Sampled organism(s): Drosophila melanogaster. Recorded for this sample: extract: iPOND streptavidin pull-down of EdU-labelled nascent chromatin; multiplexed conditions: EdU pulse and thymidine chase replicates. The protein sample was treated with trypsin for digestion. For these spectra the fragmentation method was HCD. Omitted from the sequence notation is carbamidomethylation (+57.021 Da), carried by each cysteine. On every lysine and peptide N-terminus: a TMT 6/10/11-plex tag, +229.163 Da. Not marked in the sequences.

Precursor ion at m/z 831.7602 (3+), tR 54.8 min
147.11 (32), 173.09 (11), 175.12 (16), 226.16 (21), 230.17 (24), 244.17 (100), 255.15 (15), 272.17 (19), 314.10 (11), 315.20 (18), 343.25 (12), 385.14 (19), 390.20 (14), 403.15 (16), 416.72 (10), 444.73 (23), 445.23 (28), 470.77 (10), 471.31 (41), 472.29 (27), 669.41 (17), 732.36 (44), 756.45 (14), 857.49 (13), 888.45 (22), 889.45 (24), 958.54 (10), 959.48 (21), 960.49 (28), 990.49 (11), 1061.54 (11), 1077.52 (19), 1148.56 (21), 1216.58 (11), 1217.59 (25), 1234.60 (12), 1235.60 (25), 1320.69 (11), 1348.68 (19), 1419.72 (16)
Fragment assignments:
* 471.31 = b2
* 472.29 = y4
* 230.17 = whole tag
* 1148.56 = y11
* 272.17 = y2
* 1077.52 = y10
* 669.41 = b4
* 175.12 = y1
* 255.15 = y2-NH3
* 756.45 = b5
* 857.49 = b6
* 343.25 = b1
* 990.49 = y9
* 958.54 = b7
Candidate peptides: {"LQPTSTTGGTATASSNTTDSLPR": "99%"}
Error: +1.2 ppm; Share of listed intensity explained: 31%; Measured neutral mass: 2492.259 Da